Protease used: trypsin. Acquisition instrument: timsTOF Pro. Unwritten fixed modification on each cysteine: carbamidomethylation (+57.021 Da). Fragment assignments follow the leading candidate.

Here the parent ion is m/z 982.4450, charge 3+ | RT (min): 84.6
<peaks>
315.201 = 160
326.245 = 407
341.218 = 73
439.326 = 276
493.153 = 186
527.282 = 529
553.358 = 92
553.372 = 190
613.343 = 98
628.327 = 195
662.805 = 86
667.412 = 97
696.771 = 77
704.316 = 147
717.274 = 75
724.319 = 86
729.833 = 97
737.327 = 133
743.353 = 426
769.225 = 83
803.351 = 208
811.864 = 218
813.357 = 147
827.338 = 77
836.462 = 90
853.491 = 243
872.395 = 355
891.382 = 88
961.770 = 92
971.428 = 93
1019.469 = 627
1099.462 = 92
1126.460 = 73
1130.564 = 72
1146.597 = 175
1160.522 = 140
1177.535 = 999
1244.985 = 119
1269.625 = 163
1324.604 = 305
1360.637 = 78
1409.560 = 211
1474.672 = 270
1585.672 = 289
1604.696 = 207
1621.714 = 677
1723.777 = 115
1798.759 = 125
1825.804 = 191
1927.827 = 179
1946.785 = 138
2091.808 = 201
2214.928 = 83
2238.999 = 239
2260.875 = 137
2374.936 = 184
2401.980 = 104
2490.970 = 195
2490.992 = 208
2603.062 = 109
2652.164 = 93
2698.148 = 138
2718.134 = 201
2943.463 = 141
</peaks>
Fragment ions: {"315.201": "y_3 +PAK", "527.282": "y_5 +PD", "628.327": "y_6 +T", "743.353": "y_7 +D", "872.395": "y_8 +E", "1019.469": "y_9 +F", "1177.535": "y_11 +GT", "1324.604": "y_12 +F", "662.805": "y_12++", "1585.672": "y_14 +NM(+15.99)", "326.245": "b_3 +VII", "439.326": "b_4 +L", "553.372": "b_5 +N", "667.412": "b_6 +N", "853.491": "b_7 +W", "1360.637": "b_11", "1474.672": "b_12 +N", "1621.714": "b_13 +M(+15.99)", "1825.804": "b_15 +FG", "1160.522": "y_11-NH3", "1798.759": "y_16-H2O", "2260.875": "y_19-H2O", "2374.936": "y_20-H2O", "1244.985": "y_21-H2O++", "2603.062": "y_22-NH3", "836.462": "b_7-NH3", "1604.696": "b_13-NH3", "2401.980": "b_20-NH3", "341.218": "internal-ILN", "493.153": "internal-M(+15.99)CAN"}
Possible peptides:
1. VIILNNWEM(+15.99)CANM(+15.99)FGTFEDTPDPAK | 0.99
Mods: oxidation on M9 and oxidation on M13; Molecular formula: C129H193N31O42S3; Precursor error: +1.7 ppm; Cleavages seen: 16 of 24; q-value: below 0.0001; Precursor neutral mass: 2944.313 Da; Residues the ladder does not order: V1-I3, E8-A11, P21-D22, P23-K25